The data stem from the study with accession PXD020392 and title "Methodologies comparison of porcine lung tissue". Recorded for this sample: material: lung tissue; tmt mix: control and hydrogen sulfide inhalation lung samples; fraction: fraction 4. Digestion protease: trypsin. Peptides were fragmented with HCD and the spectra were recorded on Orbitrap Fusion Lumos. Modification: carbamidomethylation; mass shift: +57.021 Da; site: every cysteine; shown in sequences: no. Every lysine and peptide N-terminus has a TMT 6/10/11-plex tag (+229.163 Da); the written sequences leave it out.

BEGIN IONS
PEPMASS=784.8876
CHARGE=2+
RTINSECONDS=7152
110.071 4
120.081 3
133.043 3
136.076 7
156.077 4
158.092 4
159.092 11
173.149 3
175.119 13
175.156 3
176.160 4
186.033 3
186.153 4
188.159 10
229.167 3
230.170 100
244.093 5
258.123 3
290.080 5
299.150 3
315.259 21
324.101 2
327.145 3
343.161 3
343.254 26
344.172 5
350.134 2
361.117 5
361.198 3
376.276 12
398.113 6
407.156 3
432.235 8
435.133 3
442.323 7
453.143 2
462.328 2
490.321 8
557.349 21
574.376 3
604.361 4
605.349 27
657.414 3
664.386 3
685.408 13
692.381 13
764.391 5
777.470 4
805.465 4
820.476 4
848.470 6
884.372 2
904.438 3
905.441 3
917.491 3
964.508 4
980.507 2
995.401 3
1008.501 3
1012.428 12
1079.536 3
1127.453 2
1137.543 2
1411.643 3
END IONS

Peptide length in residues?
Number of residues: 10.

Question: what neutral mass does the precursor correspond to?
1567.761 Da, calculated as (m/z − 1.00728) × 2.

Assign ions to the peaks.
175.12 y1 +R, 361.20 y2 +W, 432.24 y3 +A, 884.37 y6 +YCE, 1012.43 y7 +Q, 1127.45 y8 +D, 343.25 b1 +L, 442.32 b2 +V, 557.35 b3 +D, 685.41 b4 +Q, 848.47 b5 +Y, 1008.50 b6 +C, 1137.54 b7 +E, 158.09 y1-NH3, 344.17 y2-NH3, 995.40 y7-NH3, 315.26 a1, 657.41 a4, 820.48 a5, 980.51 a6, 343.16 internal VDQ, 361.12 internal CEA, 407.16 internal DQY, 435.13 internal YCE-H2O, 453.14 internal YCE, 133.04 C(cam) immonium, 136.08 Y immonium, 159.09 W immonium, 230.17 tag ion

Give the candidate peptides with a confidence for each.
LVDQYCEAWR
Match probability: 99%
Other candidates: -
Probably mixed in: LFDSICNNK (2+, m/z 784.93): 376.28 y1, 490.32 b2, 604.36 y3, 605.35 b3, 692.38 b4, 764.39 y4, 805.47 b5, 964.51 y6, 1079.54 b7